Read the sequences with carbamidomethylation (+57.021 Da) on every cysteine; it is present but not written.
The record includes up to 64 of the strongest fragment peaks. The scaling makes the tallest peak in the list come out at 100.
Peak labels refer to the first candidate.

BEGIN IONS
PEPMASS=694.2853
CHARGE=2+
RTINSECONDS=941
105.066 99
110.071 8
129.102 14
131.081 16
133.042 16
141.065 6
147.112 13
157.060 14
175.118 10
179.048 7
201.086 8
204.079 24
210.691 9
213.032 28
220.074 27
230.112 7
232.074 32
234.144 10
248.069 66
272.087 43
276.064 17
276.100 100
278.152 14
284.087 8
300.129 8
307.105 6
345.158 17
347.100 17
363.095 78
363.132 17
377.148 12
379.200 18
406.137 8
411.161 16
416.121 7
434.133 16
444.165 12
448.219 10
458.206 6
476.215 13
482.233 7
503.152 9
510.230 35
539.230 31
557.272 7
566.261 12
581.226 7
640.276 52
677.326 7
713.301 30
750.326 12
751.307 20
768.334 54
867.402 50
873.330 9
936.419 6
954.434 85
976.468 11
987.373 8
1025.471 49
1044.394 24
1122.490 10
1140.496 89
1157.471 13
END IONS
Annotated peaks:
* 147.112 = y(1)+ +K
* 278.152 = y(2)+ +M
* 379.200 = y(3)+ +T
* 539.230 = y(4)+ +C
* 640.276 = y(5)+ +T
* 768.334 = y(6)+ +Q
* 867.402 = y(7)+ +V
* 954.434 = y(8)+ +S
* 1025.471 = y(9)+ +A
* 1140.496 = y(10)+ +D
* 248.069 = b(2)+ +SC
* 363.095 = b(3)+ +D
* 434.133 = b(4)+ +A
* 129.102 = y(1)-H2O+
* 750.326 = y(6)-H2O+
* 751.307 = y(6)-NH3+
* 936.419 = y(8)-H2O+
* 1122.490 = y(10)-H2O+
* 416.121 = b(4)-H2O+
* 503.152 = b(5)-H2O+
* 220.074 = a(2)+
* 406.137 = a(4)+
* 230.112 = int. QT
* 276.064 = int. CD
* 347.100 = int. CDA
* 363.132 = int. TCT
* 133.042 = imm. C(cam)
Hits:
1) SCDASVQTCTMK (confidence 0.99)
Mods: only the fixed ones
Calculated monoisotopic mass: 1386.5578 Da
Precursor error: -1.2 ppm
Intensity explained: 54%
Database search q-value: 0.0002
Protein match: Keratin-associated protein 10-1-like (LOC116286649, A0A6P8H111)
Position in protein: 361-372
Cleavage: one end was not made by the enzyme

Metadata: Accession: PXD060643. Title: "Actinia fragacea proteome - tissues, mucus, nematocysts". Organism(s): Actinia fragacea. The digestion used trypsin. These spectra were measured on Q Exactive HF.